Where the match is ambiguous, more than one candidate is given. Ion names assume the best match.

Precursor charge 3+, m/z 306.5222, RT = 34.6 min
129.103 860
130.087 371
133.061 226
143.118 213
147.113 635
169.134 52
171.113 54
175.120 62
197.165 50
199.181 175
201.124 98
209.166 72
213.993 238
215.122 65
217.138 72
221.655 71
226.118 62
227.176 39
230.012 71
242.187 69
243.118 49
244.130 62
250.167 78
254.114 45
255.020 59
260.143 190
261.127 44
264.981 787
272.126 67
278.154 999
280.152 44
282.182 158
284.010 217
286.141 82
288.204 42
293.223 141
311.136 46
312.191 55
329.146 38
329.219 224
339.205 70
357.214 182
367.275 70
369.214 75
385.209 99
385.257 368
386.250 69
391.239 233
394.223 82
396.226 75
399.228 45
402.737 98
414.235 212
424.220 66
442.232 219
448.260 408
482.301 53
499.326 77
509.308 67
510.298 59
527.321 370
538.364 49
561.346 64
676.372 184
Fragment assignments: 147.113 -> y(1) +K; 278.154 -> y(2) +M; 391.239 -> y(3) +I; 448.260 -> y(4) +G; 561.346 -> y(5) +L; 676.372 -> y(6) +D; 402.737 -> y(7)++ +K; 242.187 -> b(2) +LK; 357.214 -> b(3) +D; 527.321 -> b(5) +LG; 129.103 -> y(1)-H2O; 130.087 -> y(1)-NH3; 260.143 -> y(2)-H2O; 261.127 -> y(2)-NH3; 394.223 -> y(7)-NH3++; 339.205 -> b(3)-H2O; 509.308 -> b(5)-H2O; 510.298 -> b(5)-NH3; 312.191 -> b(6)-NH3++; 329.219 -> a(3); 499.326 -> a(5); 143.118 -> int(LG-CO); 171.113 -> int(LG); 244.130 -> int(KD); 286.141 -> int(DLG); 399.228 -> int(DLGI); 414.235 -> int(KDLG)
ID: LKDLGIMK [near certain]
Mods: none
Chemical formula: C41H76N10O11S
Share of listed intensity explained: 58%
Organism: Homo sapiens
Stretches of unproven order: none

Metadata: The sample comes from Homo sapiens. Proteolysis was carried out with trypsin. Fragmentation used: HCD.